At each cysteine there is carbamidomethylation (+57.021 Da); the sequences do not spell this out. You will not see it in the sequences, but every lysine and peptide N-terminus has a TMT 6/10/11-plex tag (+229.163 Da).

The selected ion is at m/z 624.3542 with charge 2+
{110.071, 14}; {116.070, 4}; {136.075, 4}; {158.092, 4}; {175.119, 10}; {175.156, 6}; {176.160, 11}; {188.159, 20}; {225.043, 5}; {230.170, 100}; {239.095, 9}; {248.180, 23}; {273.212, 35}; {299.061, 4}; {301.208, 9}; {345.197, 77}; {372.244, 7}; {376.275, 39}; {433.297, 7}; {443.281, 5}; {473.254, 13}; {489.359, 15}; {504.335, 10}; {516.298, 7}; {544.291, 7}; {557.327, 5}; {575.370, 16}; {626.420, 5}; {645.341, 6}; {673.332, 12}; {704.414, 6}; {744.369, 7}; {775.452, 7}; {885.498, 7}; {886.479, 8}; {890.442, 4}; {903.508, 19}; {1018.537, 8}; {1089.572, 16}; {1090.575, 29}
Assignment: AAANEEGK
Estimated confidence: 98%
Modified residues: only the fixed ones; Formula: C47[13C]8H92N12[15N]2O18; Theoretical neutral mass: 1246.6923 Da; Error: +1.2 ppm; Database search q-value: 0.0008; Protein: Protocadherin Fat 4 (FAT4, Q6V0I7)
Annotated peaks: 230.170 -> intact tag, 273.212 -> a1, 301.208 -> b1, 372.244 -> b2, 376.275 -> y1, 433.297 -> y2, 443.281 -> b3, 557.327 -> b4

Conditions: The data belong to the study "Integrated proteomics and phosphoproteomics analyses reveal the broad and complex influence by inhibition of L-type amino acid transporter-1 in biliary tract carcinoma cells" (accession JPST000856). Sampled organism(s): Homo sapiens. Experimental condition: strain: KKU-100; material: biliary tract cancer cells; extract: whole proteome. Protease used: trypsin. Tandem mass spectra were obtained on Q Exactive.